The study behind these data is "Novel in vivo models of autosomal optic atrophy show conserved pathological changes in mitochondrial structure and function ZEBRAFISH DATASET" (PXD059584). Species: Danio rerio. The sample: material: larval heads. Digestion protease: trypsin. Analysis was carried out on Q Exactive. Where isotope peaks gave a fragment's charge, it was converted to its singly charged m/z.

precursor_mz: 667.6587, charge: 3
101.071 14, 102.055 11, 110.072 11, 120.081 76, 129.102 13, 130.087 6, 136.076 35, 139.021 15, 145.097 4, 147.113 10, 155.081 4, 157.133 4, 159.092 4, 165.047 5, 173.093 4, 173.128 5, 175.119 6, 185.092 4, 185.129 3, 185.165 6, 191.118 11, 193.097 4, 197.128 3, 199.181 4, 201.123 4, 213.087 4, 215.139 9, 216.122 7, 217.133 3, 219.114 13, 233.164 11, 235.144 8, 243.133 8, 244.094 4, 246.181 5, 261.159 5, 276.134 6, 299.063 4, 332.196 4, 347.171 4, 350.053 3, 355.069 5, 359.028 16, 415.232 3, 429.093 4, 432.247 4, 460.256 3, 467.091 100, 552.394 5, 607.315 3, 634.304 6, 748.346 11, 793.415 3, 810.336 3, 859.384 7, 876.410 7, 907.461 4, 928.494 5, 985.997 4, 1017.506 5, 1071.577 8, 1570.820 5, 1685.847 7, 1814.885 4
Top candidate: LFQAFLEEFQNSDGEVK
P(correct): 99%
Error: +0.8 ppm; Matched intensity: 34%; Cleavages seen: 9 of 16; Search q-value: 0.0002; Protein: DNA replication licensing factor MCM6 (mcm6, A3KMS0); Residues: 27-43; Organism: Danio rerio; Residues the ladder does not order: L1-F2, Q3-A4, L6-F9, S12-D13, G14-E15
Explained peaks:
* 147.11 = y1
* 246.18 = y2
* 432.25 = y4
* 634.30 = y6
* 748.35 = y7
* 876.41 = y8
* 261.16 = b2
* 460.26 = b4
* 607.32 = b5
* 129.10 = y1-H2O
* 130.09 = y1-NH3
* 859.38 = y8-NH3
* 233.16 = a2
* 332.20 = internal AFL
* 347.17 = internal FQA
* 101.07 = Q immonium
* 102.06 = E immonium
* 120.08 = F immonium